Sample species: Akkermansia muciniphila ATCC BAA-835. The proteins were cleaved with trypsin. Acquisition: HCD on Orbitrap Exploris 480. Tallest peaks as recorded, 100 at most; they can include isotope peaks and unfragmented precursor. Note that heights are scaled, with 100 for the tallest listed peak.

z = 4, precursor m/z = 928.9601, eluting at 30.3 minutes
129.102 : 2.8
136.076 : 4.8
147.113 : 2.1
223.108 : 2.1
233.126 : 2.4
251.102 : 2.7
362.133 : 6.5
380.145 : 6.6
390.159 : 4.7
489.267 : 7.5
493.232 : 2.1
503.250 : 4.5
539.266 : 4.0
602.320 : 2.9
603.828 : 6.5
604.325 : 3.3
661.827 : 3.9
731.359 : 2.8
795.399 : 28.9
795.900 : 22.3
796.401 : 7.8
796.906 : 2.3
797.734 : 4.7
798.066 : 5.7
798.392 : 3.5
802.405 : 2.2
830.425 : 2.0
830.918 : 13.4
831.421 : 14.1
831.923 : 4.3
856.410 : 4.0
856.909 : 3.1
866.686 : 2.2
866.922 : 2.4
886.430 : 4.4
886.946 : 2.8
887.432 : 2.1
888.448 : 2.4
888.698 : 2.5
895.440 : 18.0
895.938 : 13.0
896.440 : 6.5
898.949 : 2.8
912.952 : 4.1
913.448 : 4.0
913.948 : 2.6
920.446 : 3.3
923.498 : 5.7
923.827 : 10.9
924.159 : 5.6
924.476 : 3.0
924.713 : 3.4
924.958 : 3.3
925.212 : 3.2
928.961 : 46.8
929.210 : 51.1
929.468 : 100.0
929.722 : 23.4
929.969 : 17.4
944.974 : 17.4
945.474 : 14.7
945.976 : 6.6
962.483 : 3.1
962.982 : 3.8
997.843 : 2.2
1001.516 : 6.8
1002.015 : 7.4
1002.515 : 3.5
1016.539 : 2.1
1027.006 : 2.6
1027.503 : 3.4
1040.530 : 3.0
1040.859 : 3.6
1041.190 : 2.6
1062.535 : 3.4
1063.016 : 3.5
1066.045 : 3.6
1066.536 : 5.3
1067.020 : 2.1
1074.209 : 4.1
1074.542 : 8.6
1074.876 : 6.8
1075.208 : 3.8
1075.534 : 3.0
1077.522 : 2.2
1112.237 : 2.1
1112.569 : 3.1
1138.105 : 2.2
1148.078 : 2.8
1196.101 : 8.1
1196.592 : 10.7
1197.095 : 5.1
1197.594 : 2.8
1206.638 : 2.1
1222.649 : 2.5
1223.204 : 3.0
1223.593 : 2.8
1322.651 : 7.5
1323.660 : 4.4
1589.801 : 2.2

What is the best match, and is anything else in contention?
#1 YSELTEEDKKVPYEIVEAPNGDAYIRVDVGGEK: 99%

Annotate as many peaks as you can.
147.113 [y1], 489.267 [y5], 1206.638 [y11], 603.828 [y11 2+], 1589.801 [y15], 795.399 [y15 2+], 830.918 [y16 2+], 895.440 [y17 2+], 944.974 [y18 2+], 1001.516 [y19 2+], 1066.045 [y20 2+], 1196.101 [y22 2+], 797.734 [y22 3+], 1040.530 [y28 3+], 1074.209 [y29 3+], 251.102 [b2], 380.145 [b3], 493.232 [b4], 1223.593 [b10], 1322.651 [b11], 661.827 [b11 2+], 856.410 [b14 2+], 912.952 [b15 2+], 962.483 [b16 2+], 1027.006 [b17 2+], 1062.535 [b18 2+], 129.102 [y1-H2O], 886.430 [y17-H2O 2+], 362.133 [b3-H2O], 223.108 [a2], 924.713 [precursor-NH3 4+], 928.961 [precursor 4+], 503.250 [int PYEI], 602.320 [int PYEIV], 731.359 [int PYEIVE], 136.076 [immonium Y], 604.325 [y11 2+ isotope], 795.900 [y15 2+ isotope], 796.401 [y15 2+ 2nd isotope], 796.906 [y15 2+ 3rd isotope], 798.066 [y22 3+ isotope], 831.421 [y16 2+ isotope], 831.923 [y16 2+ 2nd isotope], 856.909 [b14 2+ isotope], 895.938 [y17 2+ isotope], 896.440 [y17 2+ 2nd isotope], 913.448 [b15 2+ isotope], 913.948 [b15 2+ 2nd isotope], 924.958 [precursor-NH3 4+ isotope], 925.212 [precursor-NH3 4+ 2nd isotope], 929.210 [precursor 4+ isotope], 929.468 [precursor 4+ 2nd isotope], 929.722 [precursor 4+ 3rd isotope], 945.474 [y18 2+ isotope], 945.976 [y18 2+ 2nd isotope], 962.982 [b16 2+ isotope], 1002.015 [y19 2+ isotope], 1002.515 [y19 2+ 2nd isotope], 1027.503 [b17 2+ isotope], 1040.859 [y28 3+ isotope], 1041.190 [y28 3+ 2nd isotope], 1074.542 [y29 3+ isotope], 1074.876 [y29 3+ 2nd isotope], 1075.208 [y29 3+ 3rd isotope], 1323.660 [b11 isotope]

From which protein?
Chaperone protein DnaK (dnaK, B2UKV6), residues 77 to 109.

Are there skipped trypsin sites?
No cut occurred after K9, K10 and R26, so the count is 3.